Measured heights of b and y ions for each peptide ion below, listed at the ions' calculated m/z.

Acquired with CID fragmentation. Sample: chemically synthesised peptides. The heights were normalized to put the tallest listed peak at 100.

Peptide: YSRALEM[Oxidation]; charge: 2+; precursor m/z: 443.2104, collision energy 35
166.053 / 42% [y1+]; 251.103 / 8% [b2+];
295.096 / 27% [y2+]; 296.166 / 3% [b5++];
360.687 / 5% [b6++]; 361.679 / 2% [y6++];
407.204 / 21% [b3+]; 408.180 / 10% [y3+];
478.241 / 9% [b4+]; 479.217 / 14% [y4+];
591.325 / 78% [b5+]; 635.318 / 33% [y5+];
720.367 / 100% [b6+]

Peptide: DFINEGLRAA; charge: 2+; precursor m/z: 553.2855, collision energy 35
161.092 / 5% [y2+]; 244.153 / 2% [y5++];
263.103 / 44% [b2+]; 317.193 / 62% [y3+];
376.187 / 28% [b3+]; 422.238 / 31% [y8++];
430.277 / 13% [y4+]; 473.243 / 82% [b8++];
487.299 / 66% [y5+]; 490.230 / 9% [b4+];
495.772 / 5% [y9++]; 508.762 / 70% [b9++];
616.341 / 28% [y6+]; 619.272 / 34% [b5+];
676.294 / 7% [b6+]; 730.384 / 100% [y7+];
789.378 / 28% [b7+]; 843.468 / 37% [y8+];
945.479 / 54% [b8+]; 1016.516 / 2% [b9+]

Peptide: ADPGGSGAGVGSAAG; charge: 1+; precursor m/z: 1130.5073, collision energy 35
518.257 / 5% [y7+]; 613.258 / 3% [b8+];
646.315 / 1% [y9+]; 670.279 / 2% [b9+];
733.348 / 3% [y10+]; 769.348 / 29% [b10+];
790.369 / 2% [y11+]; 826.369 / 7% [b11+];
847.390 / 1% [y12+]; 913.401 / 12% [b12+];
944.443 / 100% [y13+]; 984.438 / 47% [b13+];
1055.475 / 55% [b14+]

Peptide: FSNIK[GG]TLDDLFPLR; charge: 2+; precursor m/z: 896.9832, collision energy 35
288.203 / 1% [y2+]; 349.151 / 8% [b3+];
385.256 / 94% [y3+]; 462.235 / 9% [b4+];
532.324 / 56% [y4+]; 645.408 / 32% [y5+];
666.370 / 10% [y10++]; 704.373 / 31% [b5+];
722.912 / 12% [y11++]; 753.385 / 1% [b12++];
760.435 / 38% [y6+]; 779.933 / 16% [y12++];
805.420 / 12% [b6+]; 823.449 / 4% [y13++];
875.462 / 38% [y7+]; 918.504 / 10% [b7+];
988.546 / 36% [y8+]; 1033.531 / 15% [b8+];
1089.594 / 100% [y9+]; 1148.558 / 12% [b9+];
1261.642 / 29% [b10+]; 1331.732 / 53% [y10+];
1408.711 / 77% [b11+]; 1444.816 / 4% [y11+];
1505.763 / 1% [b12+]; 1618.848 / 6% [b13+]

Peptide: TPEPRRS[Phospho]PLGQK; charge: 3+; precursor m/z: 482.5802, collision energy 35
147.113 / 2% [y1+]; 199.108 / 10% [b2+];
271.668 / 3% [y5++]; 328.150 / 10% [b3+];
332.193 / 5% [y3+]; 369.206 / 4% [b6++];
425.203 / 2% [b4+]; 433.218 / 15% [y7++];
452.705 / 20% [b7++]; 511.269 / 23% [y8++];
542.330 / 100% [y5+]; 557.774 / 5% [b9++];
559.795 / 64% [y9++]; 581.304 / 2% [b5+];
586.285 / 5% [b10++]; 624.316 / 49% [y10++];
650.314 / 26% [b11++]; 672.843 / 18% [y11++]